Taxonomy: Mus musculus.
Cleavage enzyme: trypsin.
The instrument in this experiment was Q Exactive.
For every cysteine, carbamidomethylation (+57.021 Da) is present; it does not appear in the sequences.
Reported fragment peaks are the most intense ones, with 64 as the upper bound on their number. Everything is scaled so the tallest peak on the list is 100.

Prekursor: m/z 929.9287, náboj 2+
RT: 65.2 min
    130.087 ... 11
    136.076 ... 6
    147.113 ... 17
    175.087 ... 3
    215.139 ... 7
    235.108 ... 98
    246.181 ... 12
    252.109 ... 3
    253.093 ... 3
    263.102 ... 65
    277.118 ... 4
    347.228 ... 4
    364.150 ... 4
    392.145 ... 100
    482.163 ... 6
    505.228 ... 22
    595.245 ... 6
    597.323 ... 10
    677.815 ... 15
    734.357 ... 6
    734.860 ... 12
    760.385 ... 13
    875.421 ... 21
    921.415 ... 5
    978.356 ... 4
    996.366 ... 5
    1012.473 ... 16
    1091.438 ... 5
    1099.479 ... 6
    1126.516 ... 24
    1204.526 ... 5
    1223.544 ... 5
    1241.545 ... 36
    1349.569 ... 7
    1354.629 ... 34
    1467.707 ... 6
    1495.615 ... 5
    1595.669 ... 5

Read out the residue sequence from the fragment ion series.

In neutral form, the 2+ precursor at m/z 929.9287 has a mass of 1857.843 Da.

Starting from water plus a proton (19.018), the y series reads from the C-terminus:
y1 147.113: +128.095 = K
y2 246.181: +99.068 = V
y3 347.228: +101.047 = T
y5 597.323: +250.095 = possibly S + Y (order not shown)
y6 760.385: +163.062 = Y
y7 875.421: +115.036 = D
y8 1012.473: +137.052 = H
y9 1126.516: +114.043 = N
y10 1241.545: +115.029 = D
y11 1354.629: +113.084 = L/I
y12 1467.707: +113.078 = L/I
Taking the last y ion from MH+ leaves 391.14 = a gap, left open

b ladder (N-terminus first), start = proton (1.007):
b2 263.102: +262.095 = possibly D + F, or M + M (order not shown)
b3 392.145: +129.043 = E
b4 505.228: +113.083 = L/I
b? 1099.479: +594.251 = a gap, left open
b? 1349.569: +250.090 = possibly S + Y (order not shown)

Across the two ladders, b 1349.569 to the complement of y 597.323: 87.03 = S
Across the two ladders, b 1349.569 to the complement of y 347.228: 163.06 = Y

These singly charged ions give only part of the sequence: [gap 262.095]ELLDNHDYSYTVK. Mass does not tell L from I, so L stands for either.

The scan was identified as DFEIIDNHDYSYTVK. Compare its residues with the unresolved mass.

The gap of 262.095 is DF, calculated 262.095.
Total: 1857.842 Da calculated, 1857.843 Da from the precursor.

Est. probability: 99%
Fragment matches:
mz,ion
130.087,y1-17
136.076,imm(Y)
147.113,y1
235.108,a2
246.181,y2
252.109,int. NH
253.093,int. HD
263.102,b2
277.118,int. FE
347.228,y3
364.150,a3
392.145,b3
482.163,int. DNHD
505.228,b4
597.323,y5
677.815,y11^2+
734.357,y12^2+
760.385,y6
875.421,y7
921.415,precursor-17^2+
1012.473,y8
1099.479,b9
1126.516,y9
1223.544,y10-18
1241.545,y10
1349.569,b11
1354.629,y11
1467.707,y12
1495.615,b12-17
1595.669,b13-18